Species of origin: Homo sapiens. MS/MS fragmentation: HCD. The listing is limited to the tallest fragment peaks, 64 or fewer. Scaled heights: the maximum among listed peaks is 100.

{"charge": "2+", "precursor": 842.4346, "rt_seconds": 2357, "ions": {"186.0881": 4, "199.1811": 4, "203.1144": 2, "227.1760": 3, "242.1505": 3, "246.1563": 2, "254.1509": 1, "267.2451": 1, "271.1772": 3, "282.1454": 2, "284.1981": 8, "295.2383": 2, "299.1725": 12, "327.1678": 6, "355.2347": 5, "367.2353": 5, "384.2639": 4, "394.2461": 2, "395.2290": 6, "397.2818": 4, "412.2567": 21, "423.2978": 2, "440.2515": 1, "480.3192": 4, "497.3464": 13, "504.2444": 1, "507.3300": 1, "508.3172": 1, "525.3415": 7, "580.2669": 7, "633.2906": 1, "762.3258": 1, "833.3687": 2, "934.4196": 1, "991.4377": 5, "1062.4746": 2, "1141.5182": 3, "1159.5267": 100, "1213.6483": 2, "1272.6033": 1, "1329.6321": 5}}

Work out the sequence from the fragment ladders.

From precursor m/z 842.4346 and charge 2+, the neutral mass comes to 1682.855 Da.

y ions, from the C-terminus, starting at water plus a proton (19.018):
y2 246.1563: +227.1385 = perhaps A + R, or L/I + N, or Q + V (order unknown)
y4 504.2444: +258.0881 = tentatively E + E
y5 633.2906: +129.0462 = E
y6 762.3258: +129.0352 = E
y7 833.3687: +71.0429 = A
y8 934.4196: +101.0509 = T
y9 991.4377: +57.0181 = G
y10 1062.4746: +71.0369 = A
y11 1159.5267: +97.0521 = P
y12 1272.6033: +113.0766 = L/I
y13 1329.6321: +57.0288 = G
How far from the last y ion to MH+? 354.23 = unidentified residues

b ladder as read from the N-terminus, with a proton (1.007) as the base:
b2 227.1760: +226.1687 = tentatively L/I + L/I
b3 355.2347: +128.0587 = Q
b4 412.2567: +57.0220 = G
b5 525.3415: +113.0848 = L/I

What the steps support is (226.1687 Da)QGLPAGTAEE(258.0881 Da)(227.1385 Da); they leave the rest open. Read L as L or I.

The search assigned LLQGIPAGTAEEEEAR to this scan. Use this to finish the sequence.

LL accounts for the 226.1687 gap (calc. 226.168).
EE accounts for the 258.0881 gap (calc. 258.085).
AR accounts for the 227.1385 gap (calc. 227.138).
Peptide mass: 1682.848 Da (calculated).

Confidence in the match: 0.99
Labelled peaks: 186.0881 [QG internal], 199.1811 [a(2)], 227.1760 [b(2)], 242.1505 [LQ internal], 246.1563 [y(2)], 299.1725 [LQG internal], 327.1678 [PAGT internal], 355.2347 [b(3)], 384.2639 [a(4)], 394.2461 [b(4)-18], 395.2290 [b(4)-17], 412.2567 [b(4)], 497.3464 [a(5)], 504.2444 [y(4)], 507.3300 [b(5)-18], 508.3172 [b(5)-17], 525.3415 [b(5)], 580.2669 [y(11)(2+)], 633.2906 [y(5)], 762.3258 [y(6)], 833.3687 [y(7)], 934.4196 [y(8)], 991.4377 [y(9)], 1062.4746 [y(10)], 1141.5182 [y(11)-18], 1159.5267 [y(11)], 1272.6033 [y(12)], 1329.6321 [y(13)]